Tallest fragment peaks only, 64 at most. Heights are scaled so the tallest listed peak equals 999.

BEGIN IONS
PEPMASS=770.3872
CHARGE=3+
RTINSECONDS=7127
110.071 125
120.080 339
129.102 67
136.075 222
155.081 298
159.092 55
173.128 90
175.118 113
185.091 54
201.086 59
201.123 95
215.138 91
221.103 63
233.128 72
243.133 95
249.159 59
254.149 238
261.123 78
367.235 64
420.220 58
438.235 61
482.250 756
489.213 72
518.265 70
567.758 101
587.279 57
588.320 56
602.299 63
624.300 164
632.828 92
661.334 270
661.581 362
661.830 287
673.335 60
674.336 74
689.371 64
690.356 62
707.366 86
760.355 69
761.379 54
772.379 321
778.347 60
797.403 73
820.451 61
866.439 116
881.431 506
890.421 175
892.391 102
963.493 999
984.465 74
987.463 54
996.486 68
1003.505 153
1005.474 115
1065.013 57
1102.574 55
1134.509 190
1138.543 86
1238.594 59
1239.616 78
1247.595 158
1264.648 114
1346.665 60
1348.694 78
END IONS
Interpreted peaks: 120.080 imm(F); 129.102 y1-H2O; 136.075 imm(Y); 201.123 y4-NH3(2+); 215.138 a2; 243.133 b2; 482.250 y8(2+); 518.265 b4; 588.320 y10(2+); 778.347 b6; 866.439 y7; 892.391 b7; 963.493 y8; 987.463 b8-H2O; 1005.474 b8; 1134.509 b9; 1247.595 b10; 1346.665 b11
Top candidate: ELFQEMNIELVPPYM[+57.0215]IASK (0.70)
Observed mass: 2308.140 Da

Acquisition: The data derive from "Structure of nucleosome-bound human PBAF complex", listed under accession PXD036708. Source species: Homo sapiens. Structural study of the recombinant 13-subunit human PBAF chromatin remodeling complex bound to an in vitro acetylated nucleosome in the ADP-BeF3 state. Cross-linking mass spectrometry of the PBAF-nucleosome complex supported cryo-EM model building; the three runs are repeat injections of one cross-linked sample. Experimental condition: strain: Expi293F; material: purified recombinant PBAF complex bound to acetylated nucleosome; treatment: DSS cross-linking with ADP-BeF3. The digestion used trypsin. Instrument = Q Exactive; fragmentation = HCD.